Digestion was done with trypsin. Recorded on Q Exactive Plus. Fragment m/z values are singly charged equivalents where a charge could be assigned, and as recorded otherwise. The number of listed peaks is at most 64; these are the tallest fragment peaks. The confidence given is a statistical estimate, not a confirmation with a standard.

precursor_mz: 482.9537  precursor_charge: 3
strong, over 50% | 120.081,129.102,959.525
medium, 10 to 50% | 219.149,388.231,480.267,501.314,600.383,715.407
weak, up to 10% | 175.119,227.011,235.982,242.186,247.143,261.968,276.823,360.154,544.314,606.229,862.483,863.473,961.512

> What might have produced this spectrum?
* FVLKPFDVINVR	0.99

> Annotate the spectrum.
| m/z | ion |
|---|---|
| 120.081 | immonium F |
| 175.119 | y1 |
| 219.149 | a2 |
| 242.186 | LK internal |
| 247.143 | b2 |
| 360.154 | PFD internal |
| 388.231 | y3 |
| 480.267 | y8^2+ |
| 501.314 | y4 |
| 544.314 | y9^2+ |
| 600.383 | y5 |
| 715.407 | y6 |
| 862.483 | y7 |
| 959.525 | y8 |

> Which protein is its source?
Polysaccharide export protein (Fjoh_0353, A5FN31), residues 569 to 580.

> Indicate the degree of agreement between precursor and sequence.
Calc. m/z 482.9538, error -0.1 ppm.

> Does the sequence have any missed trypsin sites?
No, none.